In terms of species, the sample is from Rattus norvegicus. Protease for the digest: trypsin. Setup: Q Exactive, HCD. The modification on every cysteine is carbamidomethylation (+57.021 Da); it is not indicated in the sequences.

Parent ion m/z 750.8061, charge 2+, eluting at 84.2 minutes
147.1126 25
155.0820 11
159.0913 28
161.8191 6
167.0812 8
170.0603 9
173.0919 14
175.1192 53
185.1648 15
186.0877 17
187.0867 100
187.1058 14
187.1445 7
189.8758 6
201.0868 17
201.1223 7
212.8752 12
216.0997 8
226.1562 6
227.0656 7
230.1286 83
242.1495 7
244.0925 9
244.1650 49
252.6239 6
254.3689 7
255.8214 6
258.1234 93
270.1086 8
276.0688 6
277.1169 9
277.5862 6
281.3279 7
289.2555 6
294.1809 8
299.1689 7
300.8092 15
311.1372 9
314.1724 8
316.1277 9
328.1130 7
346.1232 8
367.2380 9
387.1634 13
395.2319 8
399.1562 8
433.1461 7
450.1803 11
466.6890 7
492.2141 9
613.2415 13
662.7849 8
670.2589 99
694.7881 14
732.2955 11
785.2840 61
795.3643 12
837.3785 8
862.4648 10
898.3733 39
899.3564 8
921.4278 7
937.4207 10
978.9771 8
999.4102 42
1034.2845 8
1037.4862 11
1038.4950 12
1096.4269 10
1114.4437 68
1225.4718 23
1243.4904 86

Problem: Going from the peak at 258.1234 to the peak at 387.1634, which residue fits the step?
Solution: The gap is 129.0400, which matches glutamate (E), residue mass 129.0426.

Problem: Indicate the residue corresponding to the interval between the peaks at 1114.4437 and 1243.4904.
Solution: The residue mass of glutamate (E) is 129.0426, which matches the gap of 129.0467.

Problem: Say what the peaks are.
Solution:
- immonium W, 159.0913
- y1, 175.1192
- a2, 230.1286
- b2, 258.1234
- int(WE), 316.1277
- int(EDT-H2O), 328.1130
- int(EDT), 346.1232
- b3, 387.1634
- y3-NH3, 433.1461
- y3, 450.1803
- y4, 613.2415
- y5, 670.2589
- y6, 785.2840
- y7, 898.3733
- y8, 999.4102
- y9-H2O, 1096.4269
- y9, 1114.4437
- y10-H2O, 1225.4718
- y10, 1243.4904

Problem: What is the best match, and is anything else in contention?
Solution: AWEDTLDGYCDR (near certain)

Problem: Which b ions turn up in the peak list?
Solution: b2 and b3.

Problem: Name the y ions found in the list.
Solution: y1, y3, y4, y5, y6, y7, y8, y9 and y10.

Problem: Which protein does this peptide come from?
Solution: Extracellular matrix protein 1 (Ecm1, Q62894), residues 383 to 394.